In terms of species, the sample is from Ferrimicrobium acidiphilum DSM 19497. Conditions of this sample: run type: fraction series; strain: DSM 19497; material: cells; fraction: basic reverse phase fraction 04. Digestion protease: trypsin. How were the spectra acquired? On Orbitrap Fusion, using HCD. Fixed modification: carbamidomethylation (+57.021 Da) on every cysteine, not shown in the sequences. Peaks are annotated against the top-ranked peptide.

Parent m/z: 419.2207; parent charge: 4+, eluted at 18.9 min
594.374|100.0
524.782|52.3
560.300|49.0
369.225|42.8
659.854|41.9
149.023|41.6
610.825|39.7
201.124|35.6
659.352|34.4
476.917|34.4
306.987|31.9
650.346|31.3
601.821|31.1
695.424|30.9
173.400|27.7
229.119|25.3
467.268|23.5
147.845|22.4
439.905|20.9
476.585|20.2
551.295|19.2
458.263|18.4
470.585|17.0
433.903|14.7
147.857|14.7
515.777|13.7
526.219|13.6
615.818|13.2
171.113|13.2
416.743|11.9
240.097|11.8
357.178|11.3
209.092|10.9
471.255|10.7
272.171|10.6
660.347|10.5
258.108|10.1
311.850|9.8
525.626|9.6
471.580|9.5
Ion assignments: {"y2+ +PR": 272.171, "y3+ +P": 369.225, "y5+ +PK": 594.374, "y6+ +T": 695.424, "y7++ +H": 416.743, "y8++ +T": 467.268, "y8+++": 311.850, "y9++ +D": 524.782, "y10++ +A": 560.300, "y11++ +T": 610.825, "y12++ +P": 659.352, "y12+++": 439.905, "b2+ +VE": 229.119, "b3+ +Q": 357.178, "y8-H2O++": 458.263, "y9-H2O++": 515.777, "y10-H2O++": 551.295, "y11-H2O++": 601.821, "y12-H2O++": 650.346, "a2+": 201.124, "int EQ-H2O": 240.097, "int EQ": 258.108, "y12++ isotope": 659.854}
Shortlist:
* VEQPTADTHTPKPPR - secure, 99%
PTMs: none
Calculated monoisotopic mass: 1672.8533 Da
Share of listed intensity explained: 68%
Bond coverage: 11 of 14
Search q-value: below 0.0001
Organism: Ferrimicrobium acidiphilum
Neutral mass: 1672.854 Da
Order taken from the database: V1-E2, P11-K12, P14-R15